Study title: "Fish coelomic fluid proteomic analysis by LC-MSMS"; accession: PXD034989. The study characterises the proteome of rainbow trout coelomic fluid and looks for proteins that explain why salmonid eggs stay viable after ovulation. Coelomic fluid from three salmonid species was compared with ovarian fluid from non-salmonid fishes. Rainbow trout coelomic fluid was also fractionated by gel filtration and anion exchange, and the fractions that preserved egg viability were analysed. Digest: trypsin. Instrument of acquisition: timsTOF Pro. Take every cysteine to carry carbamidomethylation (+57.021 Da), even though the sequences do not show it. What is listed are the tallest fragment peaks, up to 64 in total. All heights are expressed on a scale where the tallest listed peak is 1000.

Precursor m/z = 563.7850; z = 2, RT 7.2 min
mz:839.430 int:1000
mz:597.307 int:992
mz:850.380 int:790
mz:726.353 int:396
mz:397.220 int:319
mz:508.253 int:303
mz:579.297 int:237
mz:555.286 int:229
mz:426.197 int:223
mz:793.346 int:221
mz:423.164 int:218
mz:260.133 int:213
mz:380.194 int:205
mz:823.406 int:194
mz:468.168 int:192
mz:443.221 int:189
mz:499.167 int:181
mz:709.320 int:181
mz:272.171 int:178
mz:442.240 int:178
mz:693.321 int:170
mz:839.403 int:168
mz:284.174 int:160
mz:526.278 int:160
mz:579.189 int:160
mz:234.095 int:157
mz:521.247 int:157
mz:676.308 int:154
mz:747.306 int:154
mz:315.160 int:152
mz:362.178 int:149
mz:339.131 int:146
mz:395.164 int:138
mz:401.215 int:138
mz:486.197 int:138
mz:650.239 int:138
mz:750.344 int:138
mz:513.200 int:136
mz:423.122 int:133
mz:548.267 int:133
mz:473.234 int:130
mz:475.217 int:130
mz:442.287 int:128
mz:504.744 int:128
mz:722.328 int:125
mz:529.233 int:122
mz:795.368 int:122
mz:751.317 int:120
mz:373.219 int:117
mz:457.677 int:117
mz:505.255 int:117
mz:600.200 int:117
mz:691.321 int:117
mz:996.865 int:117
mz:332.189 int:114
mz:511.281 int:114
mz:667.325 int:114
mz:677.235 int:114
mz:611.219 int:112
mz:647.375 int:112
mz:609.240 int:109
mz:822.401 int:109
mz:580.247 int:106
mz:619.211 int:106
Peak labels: 260.133 is a2, 315.160 is y3-17, 332.189 is y3, 373.219 is a3, 395.164 is int EHQ, 401.215 is b3, 442.240 is y4-18, 443.221 is y4-17, 504.744 is y8-17^2+, 597.307 is y5, 667.325 is b5, 709.320 is y6-17, 726.353 is y6, 795.368 is b6, 822.401 is y7-17, 839.430 is y7
Best candidate: TWLEHQQGK
Assignment confidence: near certain
Modified residues: none
Chemical formula: C50H75N15O15
Precursor error: -1.1 ppm
Matched intensity: 34%
Backbone bonds with an ion: 5 of 8
From protein: Alpha-2-macroglobulin (LOC106612537, A0ABM3FAY5)
Position in protein: 1089-1097
Measured neutral mass: 1125.555 Da